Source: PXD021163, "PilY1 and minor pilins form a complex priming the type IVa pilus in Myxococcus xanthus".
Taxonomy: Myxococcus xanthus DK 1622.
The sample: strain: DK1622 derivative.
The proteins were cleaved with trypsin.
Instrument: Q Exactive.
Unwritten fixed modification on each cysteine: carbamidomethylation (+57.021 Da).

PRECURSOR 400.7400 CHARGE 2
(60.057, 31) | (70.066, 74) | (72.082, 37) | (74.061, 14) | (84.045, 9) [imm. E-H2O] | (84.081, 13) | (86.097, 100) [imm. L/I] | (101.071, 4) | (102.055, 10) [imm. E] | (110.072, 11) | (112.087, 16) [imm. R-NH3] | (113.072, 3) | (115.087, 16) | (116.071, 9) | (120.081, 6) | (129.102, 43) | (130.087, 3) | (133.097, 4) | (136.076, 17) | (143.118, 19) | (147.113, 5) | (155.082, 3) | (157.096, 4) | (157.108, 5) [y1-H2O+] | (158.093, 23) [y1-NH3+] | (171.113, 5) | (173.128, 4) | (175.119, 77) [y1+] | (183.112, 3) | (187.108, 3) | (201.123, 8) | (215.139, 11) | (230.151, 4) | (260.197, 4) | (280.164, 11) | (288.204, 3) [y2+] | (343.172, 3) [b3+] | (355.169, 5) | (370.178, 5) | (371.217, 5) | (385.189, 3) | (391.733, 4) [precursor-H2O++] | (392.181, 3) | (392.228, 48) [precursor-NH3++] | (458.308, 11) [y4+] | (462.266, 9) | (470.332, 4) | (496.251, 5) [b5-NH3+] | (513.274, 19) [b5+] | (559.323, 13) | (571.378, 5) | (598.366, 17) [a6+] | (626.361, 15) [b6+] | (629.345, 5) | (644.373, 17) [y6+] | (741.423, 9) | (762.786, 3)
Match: RGELGLR
Probability correct: 0.95
Modifications: none; Molecular formula: C33H61N13O10; Monoisotopic mass: 799.4664 Da; Share of listed intensity explained: 47%; Backbone bonds with an ion: 4 of 6; Protein's organism: Myxococcus xanthus